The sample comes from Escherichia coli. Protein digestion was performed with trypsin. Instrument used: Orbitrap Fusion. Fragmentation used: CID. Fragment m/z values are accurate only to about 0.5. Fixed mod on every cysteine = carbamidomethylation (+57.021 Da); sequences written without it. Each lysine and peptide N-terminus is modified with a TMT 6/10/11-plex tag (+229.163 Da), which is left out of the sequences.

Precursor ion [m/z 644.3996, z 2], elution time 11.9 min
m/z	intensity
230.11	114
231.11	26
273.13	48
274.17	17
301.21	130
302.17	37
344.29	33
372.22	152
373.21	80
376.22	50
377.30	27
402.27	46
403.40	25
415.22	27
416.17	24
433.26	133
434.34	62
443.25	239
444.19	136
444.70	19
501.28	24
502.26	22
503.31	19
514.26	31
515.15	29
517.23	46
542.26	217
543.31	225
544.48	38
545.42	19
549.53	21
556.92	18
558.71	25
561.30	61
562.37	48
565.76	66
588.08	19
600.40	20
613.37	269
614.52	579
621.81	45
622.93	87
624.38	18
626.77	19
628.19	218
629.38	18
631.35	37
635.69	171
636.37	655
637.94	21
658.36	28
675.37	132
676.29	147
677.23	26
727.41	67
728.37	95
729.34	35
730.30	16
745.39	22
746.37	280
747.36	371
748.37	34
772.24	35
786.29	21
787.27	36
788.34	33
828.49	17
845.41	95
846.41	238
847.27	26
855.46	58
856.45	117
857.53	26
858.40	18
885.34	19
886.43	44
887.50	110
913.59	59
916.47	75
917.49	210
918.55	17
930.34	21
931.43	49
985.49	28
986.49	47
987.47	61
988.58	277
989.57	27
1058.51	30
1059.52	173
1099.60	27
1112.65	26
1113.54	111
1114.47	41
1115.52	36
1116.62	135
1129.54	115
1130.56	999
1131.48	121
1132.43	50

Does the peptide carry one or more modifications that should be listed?
The answer is no.

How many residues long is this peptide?
Residue count: 9.

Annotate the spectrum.
376.22 y1 +K, 433.26 y2 +G, 561.30 y3 +Q, 675.37 y4 +N, 746.37 y5 +A, 845.41 y6 +V, 916.47 y7 +A, 987.47 y8 +A, 301.21 b1 +A, 372.22 b2 +A, 443.25 b3 +A, 542.26 b4 +V, 613.37 b5 +A, 727.41 b6 +N, 855.46 b7 +Q, 543.31 y3-H2O, 658.36 y4-NH3, 728.37 y5-H2O, 273.13 a1, 344.29 a2, 635.69 precursor-H2O 2+, 636.37 precursor-NH3 2+, 544.48 y3-H2O isotope

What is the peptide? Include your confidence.
AAAVANQGK
Estimated confidence: secure, 99%

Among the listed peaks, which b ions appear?
b1, b2, b3, b4, b5, b6 and b7.

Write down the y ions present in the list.
y1, y2, y3, y4, y5, y6, y7 and y8.